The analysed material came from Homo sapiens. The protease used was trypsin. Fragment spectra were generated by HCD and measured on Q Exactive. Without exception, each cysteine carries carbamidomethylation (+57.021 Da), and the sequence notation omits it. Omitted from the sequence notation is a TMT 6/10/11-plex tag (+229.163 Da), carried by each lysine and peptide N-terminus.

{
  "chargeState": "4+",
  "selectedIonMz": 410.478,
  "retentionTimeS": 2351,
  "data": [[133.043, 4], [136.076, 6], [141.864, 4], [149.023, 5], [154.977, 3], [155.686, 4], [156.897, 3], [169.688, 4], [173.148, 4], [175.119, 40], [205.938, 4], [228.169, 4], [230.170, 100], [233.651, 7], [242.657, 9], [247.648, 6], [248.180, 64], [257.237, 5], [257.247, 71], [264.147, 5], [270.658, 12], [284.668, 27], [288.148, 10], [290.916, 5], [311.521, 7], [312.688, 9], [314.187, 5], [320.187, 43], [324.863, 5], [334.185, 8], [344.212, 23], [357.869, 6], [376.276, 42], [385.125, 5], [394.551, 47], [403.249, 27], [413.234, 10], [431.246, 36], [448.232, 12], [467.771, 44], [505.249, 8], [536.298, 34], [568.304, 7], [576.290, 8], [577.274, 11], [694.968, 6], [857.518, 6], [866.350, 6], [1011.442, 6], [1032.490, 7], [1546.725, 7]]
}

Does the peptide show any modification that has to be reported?
No, none to report.

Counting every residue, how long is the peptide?
Residue count: 9.

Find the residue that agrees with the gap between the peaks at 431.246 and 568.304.
Here the gap is 137.058, a match for histidine (H) with its residue mass of 137.059.

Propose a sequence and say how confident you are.
NSHHECIRK
Reliability: firm, 99%

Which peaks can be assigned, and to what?
133.043 imm. C(cam) | 230.170 whole tag | 344.212 b1 | 357.869 y6^3 | 376.276 y1 | 403.249 y4^2 | 413.234 b2-H2O | 431.246 b2 | 467.771 y5^2 | 536.298 y6^2 | 568.304 b3